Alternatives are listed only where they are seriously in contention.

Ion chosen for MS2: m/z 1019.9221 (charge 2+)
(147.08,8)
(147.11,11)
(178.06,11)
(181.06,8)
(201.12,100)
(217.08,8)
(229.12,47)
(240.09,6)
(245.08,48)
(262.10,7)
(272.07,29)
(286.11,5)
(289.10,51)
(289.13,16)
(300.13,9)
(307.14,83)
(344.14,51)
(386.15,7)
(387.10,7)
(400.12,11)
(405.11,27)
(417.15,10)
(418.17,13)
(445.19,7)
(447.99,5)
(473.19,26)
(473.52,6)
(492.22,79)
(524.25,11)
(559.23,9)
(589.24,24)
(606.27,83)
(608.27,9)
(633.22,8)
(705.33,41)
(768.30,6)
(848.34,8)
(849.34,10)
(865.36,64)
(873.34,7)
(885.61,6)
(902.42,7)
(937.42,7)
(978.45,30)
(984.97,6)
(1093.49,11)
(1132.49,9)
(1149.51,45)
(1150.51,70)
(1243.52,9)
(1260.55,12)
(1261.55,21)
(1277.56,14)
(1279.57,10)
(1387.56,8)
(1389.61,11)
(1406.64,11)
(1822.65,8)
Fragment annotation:
mz,ion
147.11,y1 +K
307.14,y2 +C(+57.02)
492.22,y4 +GQ
606.27,y5 +N
705.33,y6 +V
865.36,y7 +C(+57.02)
978.45,y8 +L
1149.51,y10 +GN
1277.56,y11 +Q
229.12,b2 +DI
344.14,b3 +D
473.19,b4 +E
633.22,b5 +C(+57.02)
418.17,y3-NH3
589.24,y5-NH3
848.34,y7-NH3
1132.49,y10-NH3
1260.55,y11-NH3
201.12,a2
445.19,a4
217.08,int DE-CO
245.08,int DE
289.10,int C(+57.02)Q
300.13,int QGN
387.10,int DEC(+57.02)-H2O
405.11,int DEC(+57.02)
417.15,int C(+57.02)QQ
849.34,y7-NH3+i
1150.51,y10+i
1261.55,y11-NH3+i
Proposed sequence: DIDEC(+57.02)QQGNLC(+57.02)VNGQC(+57.02)K isolated at M+1
Chance of being right: 0.90
Modifications: carbamidomethylation on C5, carbamidomethylation on C11 and carbamidomethylation on C16 | Molecular formula: C78H128N26O32S3 | Calculated monoisotopic mass: 2036.8350 Da | Explained intensity: 80% | From protein: Latent-transforming growth factor beta-binding protein 1 (LTBP1, Q14766) | Species: Homo sapiens

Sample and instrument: The sample material stems from Homo sapiens. Sample conditions: clinical group: rheumatoid arthritis; material: CD8+ T cells; treatment: tocilizumab; time: 4 months; method: LC-MS/MS Q Exactive. Proteins were cut into peptides with trypsin. MS2 fragmentation method: HCD.